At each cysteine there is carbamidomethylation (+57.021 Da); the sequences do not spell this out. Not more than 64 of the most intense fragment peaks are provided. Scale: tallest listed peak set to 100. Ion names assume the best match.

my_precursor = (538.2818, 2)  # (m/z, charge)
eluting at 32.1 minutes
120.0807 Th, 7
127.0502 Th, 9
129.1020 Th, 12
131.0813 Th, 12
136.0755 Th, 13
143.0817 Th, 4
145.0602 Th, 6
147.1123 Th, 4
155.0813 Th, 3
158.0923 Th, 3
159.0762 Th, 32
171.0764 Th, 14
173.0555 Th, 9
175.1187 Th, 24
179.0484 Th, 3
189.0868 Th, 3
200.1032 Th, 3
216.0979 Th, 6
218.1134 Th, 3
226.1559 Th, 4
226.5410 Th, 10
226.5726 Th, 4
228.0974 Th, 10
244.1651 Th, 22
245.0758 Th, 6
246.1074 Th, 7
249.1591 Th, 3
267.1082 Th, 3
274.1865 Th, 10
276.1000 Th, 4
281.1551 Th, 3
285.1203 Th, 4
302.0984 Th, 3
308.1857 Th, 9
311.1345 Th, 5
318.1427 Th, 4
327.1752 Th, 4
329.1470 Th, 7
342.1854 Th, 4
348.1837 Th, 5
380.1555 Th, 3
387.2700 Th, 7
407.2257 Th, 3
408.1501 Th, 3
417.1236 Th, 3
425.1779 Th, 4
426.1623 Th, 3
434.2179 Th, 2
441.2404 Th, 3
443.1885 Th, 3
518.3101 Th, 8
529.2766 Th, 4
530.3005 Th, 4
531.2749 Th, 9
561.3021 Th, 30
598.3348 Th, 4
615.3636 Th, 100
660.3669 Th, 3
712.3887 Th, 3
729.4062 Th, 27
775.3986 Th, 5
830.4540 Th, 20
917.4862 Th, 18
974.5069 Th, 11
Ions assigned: 175.1187 = y1, 274.1865 = y2, 387.2700 = y3, 518.3101 = y4, 615.3636 = y5, 308.1857 = y5²⁺, 729.4062 = y6, 830.4540 = y7, 917.4862 = y8, 974.5069 = y9, 159.0762 = b2, 246.1074 = b3, 158.0923 = y1-NH3, 598.3348 = y5-NH3, 228.0974 = b3-H2O, 329.1470 = b4-H2O, 443.1885 = b5-H2O, 131.0813 = a2, 218.1134 = a3, 529.2766 = precursor-H2O²⁺, 127.0502 = GS-H2O internal, 145.0602 = GS internal, 171.0764 = ST-H2O internal, 189.0868 = ST internal, 216.0979 = TN internal, 342.1854 = PMI internal
Candidates:
1. TGSTNPMIVR, 99%
Modifications: none
Molecular formula: C44H78N14O15S
Explained intensity: 62%
Bond coverage: 9 of 9
Protein: GLUG domain-containing protein (CBS1_07545, A0ABX5QT97)
Protein positions: 570-579
Organism: Fervidobacterium changbaicum
Termini: one end was not made by the enzyme
Residues the ladder does not order: none

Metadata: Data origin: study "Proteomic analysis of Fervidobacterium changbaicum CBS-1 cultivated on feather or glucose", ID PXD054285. The sample material stems from Fervidobacterium changbaicum. Sample conditions: strain: CBS-1; genome: CP026721. Proteins were proteolysed with trypsin. Measurements were performed with Orbitrap Exploris 480 as the instrument.